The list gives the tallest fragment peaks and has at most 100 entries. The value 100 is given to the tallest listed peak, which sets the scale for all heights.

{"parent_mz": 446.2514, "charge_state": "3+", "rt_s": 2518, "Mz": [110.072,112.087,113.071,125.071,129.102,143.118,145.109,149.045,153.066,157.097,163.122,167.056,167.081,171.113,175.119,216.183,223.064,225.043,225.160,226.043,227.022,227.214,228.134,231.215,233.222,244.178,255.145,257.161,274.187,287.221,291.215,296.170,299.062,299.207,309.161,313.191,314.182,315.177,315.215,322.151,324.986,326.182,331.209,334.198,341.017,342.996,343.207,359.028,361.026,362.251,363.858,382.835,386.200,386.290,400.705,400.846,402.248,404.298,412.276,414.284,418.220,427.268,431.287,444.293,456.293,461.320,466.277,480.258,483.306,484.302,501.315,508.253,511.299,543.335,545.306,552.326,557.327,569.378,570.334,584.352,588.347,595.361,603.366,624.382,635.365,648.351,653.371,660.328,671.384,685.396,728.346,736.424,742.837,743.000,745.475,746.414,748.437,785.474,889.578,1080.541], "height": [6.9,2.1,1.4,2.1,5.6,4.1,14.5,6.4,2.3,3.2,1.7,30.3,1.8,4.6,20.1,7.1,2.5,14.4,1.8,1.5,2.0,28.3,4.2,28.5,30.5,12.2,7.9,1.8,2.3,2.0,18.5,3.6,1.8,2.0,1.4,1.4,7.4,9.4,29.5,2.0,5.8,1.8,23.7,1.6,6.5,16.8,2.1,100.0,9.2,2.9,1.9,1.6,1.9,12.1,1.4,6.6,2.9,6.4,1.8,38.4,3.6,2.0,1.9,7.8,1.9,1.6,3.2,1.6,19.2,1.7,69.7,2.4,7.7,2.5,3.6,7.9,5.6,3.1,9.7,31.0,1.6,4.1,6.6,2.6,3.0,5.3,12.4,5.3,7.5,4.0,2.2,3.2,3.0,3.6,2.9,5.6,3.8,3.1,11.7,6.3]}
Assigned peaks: 501.315 (b4), 414.284 (b3), 584.352 (y6-64), 315.215 (b2), 331.209 (y3), 175.119 (y1), 483.306 (b4-18), 145.109 (tag ion), 244.178 (b1), 386.290 (a3), 570.334 (b5-18), 444.293 (y4), 671.384 (b6-18), 314.182 (y3-17), 216.183 (a1), 648.351 (y6), 228.134 (int. GLG), 685.396 (y7-64), 274.187 (y2), 112.087 (imm. R-17), 287.221 (a2), 427.268 (y4-17), 257.161 (y2-17), 588.347 (b5)
Top candidate: (itraq4)-VAVSSTM(ox)GLGVR
Confidence in the match: 99%
Error: +1.6 ppm; Matched intensity: 39%; Taxon: Neisseria gonorrhoeae; Neutral mass: 1335.732 Da; Residues the ladder does not order: M7-G8

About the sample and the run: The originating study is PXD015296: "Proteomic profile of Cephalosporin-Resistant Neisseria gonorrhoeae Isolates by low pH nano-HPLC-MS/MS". Sample from Neisseria gonorrhoeae. Experimental condition: material: cells; medium: GC agar; time: 20 h growth; extract: whole-cell lysate, tryptic peptides; itraq channels: reference strain ATCC 49226 (114) and three cephalosporin-resistant clinical isolates (115, 116, 117). Enzymatic digestion was performed using trypsin. The mass spectrometer was Q Exactive.